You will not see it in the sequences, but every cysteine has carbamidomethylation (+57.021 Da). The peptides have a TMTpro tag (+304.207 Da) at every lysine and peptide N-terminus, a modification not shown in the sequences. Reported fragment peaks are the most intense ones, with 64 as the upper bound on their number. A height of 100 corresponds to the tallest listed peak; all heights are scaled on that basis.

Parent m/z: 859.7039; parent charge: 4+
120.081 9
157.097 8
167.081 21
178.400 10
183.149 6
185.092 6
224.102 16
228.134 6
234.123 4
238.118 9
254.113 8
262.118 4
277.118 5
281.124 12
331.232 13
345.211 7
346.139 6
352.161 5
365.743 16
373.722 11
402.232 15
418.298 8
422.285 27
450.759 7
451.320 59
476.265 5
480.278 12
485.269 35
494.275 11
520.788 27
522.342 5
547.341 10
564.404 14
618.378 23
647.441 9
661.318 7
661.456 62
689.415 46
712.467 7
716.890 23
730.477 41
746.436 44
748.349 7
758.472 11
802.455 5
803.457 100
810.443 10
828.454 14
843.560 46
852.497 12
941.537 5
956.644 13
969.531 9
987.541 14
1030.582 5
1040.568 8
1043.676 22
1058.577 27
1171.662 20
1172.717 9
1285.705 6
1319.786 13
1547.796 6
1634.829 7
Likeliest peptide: LEAAGGPSALNFDSPSSLFESLIS[Phospho]PIK (prob. 99%)
Modifications: phosphorylation on S24; Molecular formula: C140[13C]14H246N31[15N]4O50P; Theoretical neutral mass: 3434.7871 Da; Share of listed intensity explained: 75%; Backbone bonds with an ion: 17 of 26; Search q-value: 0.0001; Species: Homo sapiens; Order not shown by the fragments: P7-S8, F12-D13, P15-L22
Interpreted peaks: 451.320 -> y1, 564.404 -> y2, 661.456 -> y3, 331.232 -> y3 2+, 828.454 -> y4, 941.537 -> y5, 418.298 -> b1, 547.341 -> b2, 618.378 -> b3, 689.415 -> b4, 746.436 -> b5, 803.457 -> b6, 987.541 -> b8, 1058.577 -> b9, 1171.662 -> b10, 1285.705 -> b11, 1547.796 -> b13, 1634.829 -> b14, 730.477 -> y4-H3PO4, 810.443 -> y4-H2O, 365.743 -> y4-H3PO4 2+, 843.560 -> y5-H3PO4, 422.285 -> y5-H3PO4 2+, 956.644 -> y6-H3PO4, 1043.676 -> y7-H3PO4, 522.342 -> y7-H3PO4 2+, 1172.717 -> y8-H3PO4, 1319.786 -> y9-H3PO4, 852.497 -> y13-H3PO4 2+, 969.531 -> b8-H2O, 1040.568 -> b9-H2O, 1030.582 -> a9, 157.097 -> PS-CO internal, 167.081 -> PS-H2O internal, 185.092 -> PS internal, 228.134 -> LN internal, 234.123 -> NF-CO internal, 262.118 -> NF internal, 277.118 -> FE internal, 661.318 -> PSSLFE internal, 120.081 -> F immonium

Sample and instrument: The sample was sourced from Homo sapiens. Sample details: extract: phosphopeptide enrichment (Fe-NTA). The enzyme used for digestion was trypsin. These are HCD spectra acquired on Orbitrap Fusion Lumos.